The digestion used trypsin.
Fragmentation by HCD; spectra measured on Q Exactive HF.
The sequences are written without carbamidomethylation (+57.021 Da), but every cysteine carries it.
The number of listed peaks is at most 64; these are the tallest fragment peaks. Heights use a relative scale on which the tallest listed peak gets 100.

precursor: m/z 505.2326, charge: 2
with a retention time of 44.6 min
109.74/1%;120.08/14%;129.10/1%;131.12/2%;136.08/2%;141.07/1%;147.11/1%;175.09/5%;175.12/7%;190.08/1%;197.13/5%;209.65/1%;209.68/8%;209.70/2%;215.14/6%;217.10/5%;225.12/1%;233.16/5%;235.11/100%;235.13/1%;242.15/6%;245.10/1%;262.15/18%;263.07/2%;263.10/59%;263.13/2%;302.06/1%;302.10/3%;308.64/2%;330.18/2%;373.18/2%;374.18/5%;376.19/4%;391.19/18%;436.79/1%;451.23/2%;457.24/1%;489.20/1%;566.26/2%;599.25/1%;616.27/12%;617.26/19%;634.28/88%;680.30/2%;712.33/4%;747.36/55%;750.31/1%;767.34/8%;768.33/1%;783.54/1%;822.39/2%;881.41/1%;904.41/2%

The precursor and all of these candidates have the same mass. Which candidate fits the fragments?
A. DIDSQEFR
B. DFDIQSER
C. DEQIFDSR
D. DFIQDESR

D, peptide DFIQDESR. Compare the matched b and y ions: 2 for A, 5 for B, 2 for C and 8 for D.

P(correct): 99%
Fragment ions: {"120.08": "immonium F", "175.12": "y1", "235.11": "a2", "242.15": "int IQ", "262.15": "y2", "263.10": "b2", "308.64": "y5-H2O²⁺", "373.18": "y3-H2O", "374.18": "y6²⁺", "376.19": "b3", "391.19": "y3", "489.20": "y4-NH3", "616.27": "y5-H2O", "617.26": "y5-NH3", "634.28": "y5", "747.36": "y6"}